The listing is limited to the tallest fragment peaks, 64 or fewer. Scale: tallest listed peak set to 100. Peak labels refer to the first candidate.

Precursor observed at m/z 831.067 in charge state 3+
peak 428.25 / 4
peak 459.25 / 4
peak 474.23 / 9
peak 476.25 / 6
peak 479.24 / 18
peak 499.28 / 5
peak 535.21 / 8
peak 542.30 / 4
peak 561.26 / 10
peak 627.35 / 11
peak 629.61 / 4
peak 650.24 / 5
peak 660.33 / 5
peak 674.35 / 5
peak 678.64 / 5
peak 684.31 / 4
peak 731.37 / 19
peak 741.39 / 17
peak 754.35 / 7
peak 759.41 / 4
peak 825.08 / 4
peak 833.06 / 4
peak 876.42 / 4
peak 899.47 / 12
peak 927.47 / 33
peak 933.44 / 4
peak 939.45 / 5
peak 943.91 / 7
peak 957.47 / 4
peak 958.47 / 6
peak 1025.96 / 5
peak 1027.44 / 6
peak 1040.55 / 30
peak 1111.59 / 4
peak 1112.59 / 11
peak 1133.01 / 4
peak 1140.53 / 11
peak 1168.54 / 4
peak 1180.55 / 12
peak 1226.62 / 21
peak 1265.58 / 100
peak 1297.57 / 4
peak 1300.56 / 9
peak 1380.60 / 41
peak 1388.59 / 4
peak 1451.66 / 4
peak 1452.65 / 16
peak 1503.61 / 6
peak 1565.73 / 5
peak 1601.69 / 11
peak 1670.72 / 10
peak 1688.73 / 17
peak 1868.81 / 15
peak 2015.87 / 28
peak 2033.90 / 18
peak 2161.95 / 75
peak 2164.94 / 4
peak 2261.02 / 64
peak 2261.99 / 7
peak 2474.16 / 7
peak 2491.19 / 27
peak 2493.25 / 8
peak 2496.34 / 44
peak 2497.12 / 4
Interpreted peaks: {"674.35": "y5", "731.37": "y6", "957.47": "y8", "479.24": "y8++", "1168.54": "y11", "1265.58": "y12", "1380.60": "y13", "428.25": "b4", "499.28": "b5", "627.35": "b6", "741.39": "b7", "927.47": "b8", "1040.55": "b9", "1111.59": "b10", "1226.62": "b11", "939.45": "y8-H2O", "899.47": "a8", "2491.19": "precursor"}
ID: KIDAAQNWLADPN[Ammonia-loss]GGPEGEEQIR
Posterior probability: 70%
Neutral mass: 2490.179 Da

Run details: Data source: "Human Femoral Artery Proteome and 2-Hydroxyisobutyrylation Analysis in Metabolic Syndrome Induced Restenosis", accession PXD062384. The sample originates from Homo sapiens. Tissue ground in liquid nitrogen, lysed in Triton X-100 buffer with protease inhibitors, acetone precipitated, trypsin digested, reduced and alkylated, desalted on Strata X SPE; Khib peptide enrichment for the modification analysis; timsTOF Pro LC-MS/MS. The proteins had been digested by trypsin. Spectra were acquired on timsTOF Pro. Where isotope peaks gave a fragment's charge, it was converted to its singly charged m/z.